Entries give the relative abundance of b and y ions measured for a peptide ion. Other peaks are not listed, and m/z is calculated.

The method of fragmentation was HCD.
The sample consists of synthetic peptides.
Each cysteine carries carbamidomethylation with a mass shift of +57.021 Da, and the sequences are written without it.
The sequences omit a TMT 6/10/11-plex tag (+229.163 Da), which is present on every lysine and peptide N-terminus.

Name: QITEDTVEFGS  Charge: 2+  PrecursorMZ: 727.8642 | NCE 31
#1 106.050   10 = y1
#2 163.071   90 = y2
#3 310.140   150 = y3
#4 358.229   60 = b1
#5 439.182   20 = y4
#6 471.313   150 = b2
#7 572.361   140 = b3
#8 701.403   160 = b4
#9 816.430   360 = b5
#10 917.478   769 = b6
#11 1016.546   450 = b7
#12 1145.589   999 = b8
#13 1292.657   20 = b9

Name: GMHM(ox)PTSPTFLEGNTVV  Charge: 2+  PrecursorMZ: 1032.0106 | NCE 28
#1 217.155   29 = y2
#2 418.232   43 = b2
#3 555.291   246 = b3
#4 593.283   87 = b9²⁺
#5 666.818   362 = b10²⁺
#6 702.326   492 = b4
#7 723.360   434 = b11²⁺
#8 731.393   43 = y7
#9 787.881   753 = b12²⁺
#10 816.392   261 = b13²⁺
#11 873.413   739 = b14²⁺
#12 878.462   43 = y8
#13 900.427   130 = b6
#14 923.937   999 = b15²⁺
#15 973.471   434 = b16²⁺
#16 987.459   319 = b7
#17 1076.562   101 = y10
#18 1185.559   87 = b9
#19 1332.628   130 = b10
#20 1361.695   87 = y13
#21 1445.712   159 = b11
#22 1574.754   87 = b12

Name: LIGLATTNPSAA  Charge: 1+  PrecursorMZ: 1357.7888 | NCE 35
#1 343.254   999 = b1
#2 345.177   150 = y4
#3 456.338   549 = b2
#4 513.360   889 = b3
#5 626.444   919 = b4
#6 697.481   819 = b5
#7 798.529   410 = b6
#8 899.576   100 = b7
#9 1013.619   250 = b8

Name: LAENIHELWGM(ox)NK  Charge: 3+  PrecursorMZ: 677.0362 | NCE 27
#1 343.254   10 = b1
#2 376.276   50 = y1
#3 454.264   300 = b6²⁺
#4 490.319   70 = y2
#5 497.273   20 = y6²⁺
#6 518.785   999 = b7²⁺
#7 543.334   20 = b3
#8 575.327   649 = b8²⁺
#9 637.354   40 = y3
#10 657.377   50 = b4
#11 668.367   120 = b9²⁺
#12 694.376   190 = y4
#13 696.877   80 = b10²⁺
#14 770.461   80 = b5
#15 880.455   100 = y5
#16 907.520   20 = b6
#17 993.539   40 = y6
#18 1122.582   20 = y7

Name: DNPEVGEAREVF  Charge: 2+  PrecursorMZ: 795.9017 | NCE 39
#1 166.086   130 = y1
#2 265.155   40 = y2
#3 345.197   999 = b1
#4 459.240   699 = b2
#5 550.298   60 = y4
#6 556.293   100 = b3
#7 599.307   190 = b9²⁺
#8 621.336   460 = y5
#9 663.828   120 = b10²⁺
#10 685.335   629 = b4
#11 713.362   40 = b11²⁺
#12 750.378   30 = y6
#13 784.404   220 = b5
#14 807.400   110 = y7
#15 841.425   200 = b6
#16 906.468   200 = y8
#17 970.468   190 = b7
#18 1035.510   40 = y9
#19 1041.505   50 = b8
#20 1132.563   240 = y10
#21 1246.606   270 = y11

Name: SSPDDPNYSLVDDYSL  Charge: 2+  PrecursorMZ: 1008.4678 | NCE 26
#1 219.134   210 = y2
#2 317.202   70 = b1
#3 382.197   160 = y3
#4 404.234   210 = b2
#5 616.314   190 = b4
#6 711.320   130 = y6
#7 731.341   999 = b5
#8 824.404   80 = y7
#9 942.437   260 = b7
#10 1105.500   350 = b8
#11 1192.532   140 = b9
#12 1305.616   180 = b10
#13 1404.684   70 = b11

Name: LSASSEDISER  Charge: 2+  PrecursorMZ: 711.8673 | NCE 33
#1 175.119   470 = y1
#2 304.162   30 = y2
#3 343.254   290 = b1
#4 391.194   30 = y3
#5 430.286   140 = b2
#6 501.323   110 = b3
#7 504.278   839 = y4
#8 588.355   110 = b4
#9 619.305   130 = y5
#10 675.387   70 = b5
#11 804.430   150 = b6
#12 835.379   20 = y7
#13 919.457   999 = b7
#14 922.411   140 = y8
#15 993.448   160 = y9
#16 1032.541   190 = b8
#17 1080.480   470 = y10
#18 1119.573   100 = b9
#19 1248.616   180 = b10